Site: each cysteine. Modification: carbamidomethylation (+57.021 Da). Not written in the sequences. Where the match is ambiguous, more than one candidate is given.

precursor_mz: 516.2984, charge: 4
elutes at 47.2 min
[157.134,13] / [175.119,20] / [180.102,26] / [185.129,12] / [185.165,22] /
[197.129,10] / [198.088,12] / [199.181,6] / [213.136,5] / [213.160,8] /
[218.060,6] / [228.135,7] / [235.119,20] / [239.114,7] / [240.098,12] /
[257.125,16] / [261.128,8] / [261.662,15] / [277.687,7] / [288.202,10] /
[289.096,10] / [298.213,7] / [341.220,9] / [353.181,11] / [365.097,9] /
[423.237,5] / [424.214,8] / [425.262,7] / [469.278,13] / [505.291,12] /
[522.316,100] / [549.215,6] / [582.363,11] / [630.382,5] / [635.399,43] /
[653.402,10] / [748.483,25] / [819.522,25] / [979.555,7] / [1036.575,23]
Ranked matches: {"IVQQIAILM(ox)GCAILPHLR": 0.99}
Elemental formula: C92H160N26O23S2; Intensity explained: 80%; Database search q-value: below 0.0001; Species: Homo sapiens; Precursor neutral mass: 2061.164 Da
Fragment assignments: internal IA-CO at 157.134 | y1 at 175.119 | internal IA at 185.129 | a2 at 185.165 | y3²⁺ at 213.136 | b2 at 213.160 | internal GC at 218.060 | internal VQ at 228.135 | internal PH at 235.119 | internal QQ at 257.125 | internal LM(ox) at 261.128 | y4²⁺ at 261.662 | y2 at 288.202 | internal GCA at 289.096 | internal IAI at 298.213 | b3 at 341.220 | internal M(ox)GC at 365.097 | y3 at 425.262 | b4 at 469.278 | y4-NH3 at 505.291 | y4 at 522.316 | b5 at 582.363 | y5 at 635.399 | b6 at 653.402 | y6 at 748.483 | y7 at 819.522 | y8 at 979.555 | y9 at 1036.575

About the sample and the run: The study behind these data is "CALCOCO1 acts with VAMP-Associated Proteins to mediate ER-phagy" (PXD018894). The sample derives from Homo sapiens. Conditions of this sample: strain: Flp-In T-REx HEK293; material: cell lysate; genotype: stable expression of EGFP-CALCOCO1; treatment: bait: EGFP-CALCOCO1; extract: GFP immunoprecipitate. The protein sample was treated with trypsin for digestion. Acquisition: HCD on Q Exactive.